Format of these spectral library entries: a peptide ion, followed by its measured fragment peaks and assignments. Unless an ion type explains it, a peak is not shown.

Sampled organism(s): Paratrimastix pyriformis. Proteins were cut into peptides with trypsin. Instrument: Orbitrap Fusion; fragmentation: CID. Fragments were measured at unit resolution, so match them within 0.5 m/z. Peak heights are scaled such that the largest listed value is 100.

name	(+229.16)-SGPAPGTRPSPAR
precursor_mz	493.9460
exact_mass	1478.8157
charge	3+
	175.3: 18 y1
	264.2: 3 y5(2+)
	317.3: 7 b1
	326.3: 4 y3-NH3
	343.3: 5 y3
	374.2: 16 b2
	469.9: 7 y9(2+)
	471.3: 2 b3
	477.5: 37 b8(2+)
	488.1: 27 prec-H2O(3+)
	509.3: 4 y5-H2O
	514.3: 16 a4
	527.3: 46 y5
	528.3: 11 y5 isotope
	542.3: 64 b4
	543.5: 11 b4 isotope
	554.0: 11 y11(2+)
	569.4: 16 b10(2+)
	582.5: 19 y12(2+)
	653.6: 100 b12(2+)
	696.4: 4 b6
	767.4: 3 y7-NH3
	797.4: 3 b7
	824.5: 7 y8-NH3
	825.5: 3 y8-NH3 isotope
	921.5: 7 y9-NH3
	922.6: 3 y9-NH3 isotope
Assignment confidence: almost certain

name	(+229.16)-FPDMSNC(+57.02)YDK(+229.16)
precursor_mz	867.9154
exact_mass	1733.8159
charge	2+
	349.3: 13 a1
	376.3: 46 y1
	491.2: 7 y2
	589.3: 62 b3
	590.3: 31 b3 isotope
	654.4: 5 y3
	680.2: 25 y9(2+)
	720.5: 7 b4
	814.5: 7 y4
	921.5: 4 b6
	928.4: 4 y5
	1015.4: 8 y6
	1146.5: 40 y7
	1358.7: 37 y9
	1359.7: 100 b9
	1360.7: 52 b9 isotope
Assignment confidence: almost certain